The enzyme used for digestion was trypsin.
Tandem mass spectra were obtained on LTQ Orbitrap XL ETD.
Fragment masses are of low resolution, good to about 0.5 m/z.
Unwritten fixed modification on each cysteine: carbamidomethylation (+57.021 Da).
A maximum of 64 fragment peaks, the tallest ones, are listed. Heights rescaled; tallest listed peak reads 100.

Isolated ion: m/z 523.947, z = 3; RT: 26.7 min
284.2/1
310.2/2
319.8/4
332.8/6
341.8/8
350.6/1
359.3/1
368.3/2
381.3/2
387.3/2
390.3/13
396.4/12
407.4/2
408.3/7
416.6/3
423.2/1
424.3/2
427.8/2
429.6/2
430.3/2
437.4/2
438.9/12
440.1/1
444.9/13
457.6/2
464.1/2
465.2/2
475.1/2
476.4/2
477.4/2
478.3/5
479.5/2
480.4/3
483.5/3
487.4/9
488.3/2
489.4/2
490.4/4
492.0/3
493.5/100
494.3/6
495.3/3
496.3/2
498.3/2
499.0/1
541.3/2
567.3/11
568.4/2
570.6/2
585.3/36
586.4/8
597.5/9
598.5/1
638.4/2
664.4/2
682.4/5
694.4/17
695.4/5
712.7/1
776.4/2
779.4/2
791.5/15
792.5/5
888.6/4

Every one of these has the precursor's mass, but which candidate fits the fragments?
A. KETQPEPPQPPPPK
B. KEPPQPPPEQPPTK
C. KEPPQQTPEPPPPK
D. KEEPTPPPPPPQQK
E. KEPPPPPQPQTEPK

KEEPTPPPPPPQQK (D). b and y ions matched: 5 for A, 5 for B, 5 for C, 16 for D and 2 for E.

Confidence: firm
What each peak is:
493.5	y9²⁺
585.3	b5
694.4	y6
791.5	y7
444.9	y8²⁺
390.3	b7²⁺
396.4	y7²⁺
438.9	b8²⁺
567.3	b5-H2O
487.4	b9²⁺
597.5	y5
586.4	b5 13C
695.4	y6 13C
682.4	b6
792.5	y7 13C
888.6	y8
779.4	b7
598.5	y5 13C